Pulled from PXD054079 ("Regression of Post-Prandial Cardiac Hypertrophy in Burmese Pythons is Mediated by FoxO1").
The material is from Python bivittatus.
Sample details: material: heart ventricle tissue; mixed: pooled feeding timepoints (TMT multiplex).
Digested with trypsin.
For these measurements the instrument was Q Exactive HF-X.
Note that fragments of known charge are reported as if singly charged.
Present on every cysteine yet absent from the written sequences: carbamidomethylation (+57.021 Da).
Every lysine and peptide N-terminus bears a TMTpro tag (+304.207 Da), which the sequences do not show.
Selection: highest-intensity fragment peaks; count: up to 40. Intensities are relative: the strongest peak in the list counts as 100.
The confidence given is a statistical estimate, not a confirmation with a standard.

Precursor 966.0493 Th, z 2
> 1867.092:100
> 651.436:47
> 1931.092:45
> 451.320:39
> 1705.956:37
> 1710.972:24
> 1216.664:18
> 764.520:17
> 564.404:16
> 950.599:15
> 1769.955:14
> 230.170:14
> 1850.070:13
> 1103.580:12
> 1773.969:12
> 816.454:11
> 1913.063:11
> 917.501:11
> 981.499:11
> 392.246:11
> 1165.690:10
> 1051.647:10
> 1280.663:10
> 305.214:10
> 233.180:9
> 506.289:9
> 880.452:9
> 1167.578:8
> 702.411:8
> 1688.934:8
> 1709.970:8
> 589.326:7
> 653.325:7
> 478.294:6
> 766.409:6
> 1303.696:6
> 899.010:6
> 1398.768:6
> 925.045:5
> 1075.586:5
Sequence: SNM[Oxidation]LNTWISLK
Conf.: 0.99
Also possible: n/a
Monoisotopic mass: 1930.0843 Da; Bond coverage: 10 of 10; Protein: Multifunctional protein ADE2 isoform X1 (PAICS, A0A9F2KTK4); Measured neutral mass: 1930.084 Da
Assigned peaks:
> 1867.092:100 (unassigned)
> 651.436:47 (y3)
> 1931.092:45 (prec)
> 451.320:39 (y1)
> 1705.956:37 (unassigned)
> 1710.972:24 (unassigned)
> 1216.664:18 (b8-CH4SO)
> 764.520:17 (y4)
> 564.404:16 (y2)
> 950.599:15 (y5)
> 1769.955:14 (unassigned)
> 230.170:14 (unassigned)
> 1850.070:13 (unassigned)
> 1103.580:12 (b7-CH4SO)
> 1773.969:12 (unassigned)
> 816.454:11 (b5-CH4SO)
> 1913.063:11 (unassigned)
> 917.501:11 (b6-CH4SO)
> 981.499:11 (b6)
> 392.246:11 (b1)
> 1165.690:10 (y7)
> 1051.647:10 (y6)
> 1280.663:10 (b8)
> 305.214:10 (whole tag)
> 233.180:9 (unassigned)
> 506.289:9 (b2)
> 880.452:9 (b5)
> 1167.578:8 (b7)
> 702.411:8 (b4-CH4SO)
> 1688.934:8 (unassigned)
> 1709.970:8 (unassigned)
> 589.326:7 (b3-CH4SO)
> 653.325:7 (b3)
> 478.294:6 (a2)
> 766.409:6 (b4)
> 1303.696:6 (b9-CH4SO)
> 899.010:6 (unassigned)
> 1398.768:6 (unassigned)
> 925.045:5 (unassigned)
> 1075.586:5 (unassigned)